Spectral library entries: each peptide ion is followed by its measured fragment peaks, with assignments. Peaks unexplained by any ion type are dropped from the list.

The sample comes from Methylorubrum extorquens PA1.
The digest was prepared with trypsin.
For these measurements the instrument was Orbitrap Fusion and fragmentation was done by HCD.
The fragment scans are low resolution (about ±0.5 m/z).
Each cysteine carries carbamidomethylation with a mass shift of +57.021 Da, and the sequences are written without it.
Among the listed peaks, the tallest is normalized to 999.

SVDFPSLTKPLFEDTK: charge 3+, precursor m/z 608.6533
120.1 81 Imm-F
129.3 57 y1-18
159.1 999 a2
187.1 190 b2
230.1 55 y2-18
248.1 279 y2
302.1 208 b3
363.2 62 y3
640.2 85 y11(2+)
679.6 145 y12-18(2+)
688.7 842 y12(2+)
762.0 210 y13(2+)
819.8 345 y14(2+)
849.6 250 y7
850.6 168 y7 13C
977.8 73 y8
1078.7 117 y9
1079.7 42 y9 13C
Est. probability: 99%